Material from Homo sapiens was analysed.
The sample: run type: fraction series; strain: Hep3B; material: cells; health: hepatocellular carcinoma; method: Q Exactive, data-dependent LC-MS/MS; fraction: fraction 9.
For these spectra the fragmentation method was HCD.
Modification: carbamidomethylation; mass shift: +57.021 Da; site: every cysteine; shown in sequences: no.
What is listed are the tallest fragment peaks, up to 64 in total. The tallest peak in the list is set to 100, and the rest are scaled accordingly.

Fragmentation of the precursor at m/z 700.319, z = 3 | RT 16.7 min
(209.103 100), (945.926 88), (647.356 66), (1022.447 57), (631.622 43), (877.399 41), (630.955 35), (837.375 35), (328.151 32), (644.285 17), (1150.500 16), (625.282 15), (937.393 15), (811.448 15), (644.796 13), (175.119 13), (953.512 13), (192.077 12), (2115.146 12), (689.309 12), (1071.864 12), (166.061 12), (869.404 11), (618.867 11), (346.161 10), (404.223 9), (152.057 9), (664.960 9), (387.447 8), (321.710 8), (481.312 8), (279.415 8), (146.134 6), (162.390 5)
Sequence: AHHGVFYHQGQCCIAASR
ID confidence: good, 90%
Lower-ranked matches: n/a
Calculated mass: 2097.9374 Da | Intensity explained: 58% | Bond coverage: 8 of 17 | Taxon: Homo sapiens | Precursor neutral mass: 2097.935 Da | Order taken from the database: A1-H2, G4-Y7, G10-Q11, C12-I14, A15-S17
Peak identities: 209.103 b2 | 945.926 y16^2 | 1022.447 y9 | 877.399 y15^2 | 630.955 y16^3 | 837.375 y7 | 328.151 b3-18 | 644.285 y11^2 | 1150.500 y10 | 175.119 y1 | 346.161 b3 | 404.223 y4